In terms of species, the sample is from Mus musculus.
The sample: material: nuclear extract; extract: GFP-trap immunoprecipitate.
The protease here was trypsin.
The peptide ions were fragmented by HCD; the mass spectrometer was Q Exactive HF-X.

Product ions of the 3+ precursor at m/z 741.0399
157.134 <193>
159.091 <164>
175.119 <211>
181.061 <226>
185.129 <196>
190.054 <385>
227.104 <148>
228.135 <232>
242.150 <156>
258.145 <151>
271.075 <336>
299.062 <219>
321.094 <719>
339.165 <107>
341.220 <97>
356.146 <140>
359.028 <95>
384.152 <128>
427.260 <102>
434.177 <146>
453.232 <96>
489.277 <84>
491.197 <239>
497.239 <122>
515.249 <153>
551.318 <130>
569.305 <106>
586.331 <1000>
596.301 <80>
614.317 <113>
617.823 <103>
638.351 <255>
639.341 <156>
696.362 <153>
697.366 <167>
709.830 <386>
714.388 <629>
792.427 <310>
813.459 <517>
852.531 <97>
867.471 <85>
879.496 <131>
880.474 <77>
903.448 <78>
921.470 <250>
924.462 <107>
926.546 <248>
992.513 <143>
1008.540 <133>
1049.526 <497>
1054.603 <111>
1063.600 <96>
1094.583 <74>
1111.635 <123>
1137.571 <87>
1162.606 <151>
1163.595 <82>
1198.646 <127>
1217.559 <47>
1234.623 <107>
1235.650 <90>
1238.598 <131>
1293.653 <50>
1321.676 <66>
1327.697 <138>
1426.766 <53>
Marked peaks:
551.318,y4
638.351,y5 +S
879.496,y7 +LQ
1008.540,y8 +E
1137.571,y9 +E
1234.623,y10 +P
617.823,y10++
1321.676,y11 +S
185.129,b2 +AL
427.260,b4 +IE
258.145,y2-NH3
709.830,y12-H2O++
157.134,a2
Candidate peptides:
* ALIELNMDSPEELQSYIQK, probability 99%
Mods: none
Intensity explained: 17%
Backbone bonds with an ion: 9 of 18
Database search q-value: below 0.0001
Protein match: Actin-related protein 5 (Actr5, Q80US4)
Position in protein: 345-363
Observed mass: 2220.098 Da
Stretches of unproven order: A1-L2, I3-E4, L5-D8, L13-Q14, Y16-K19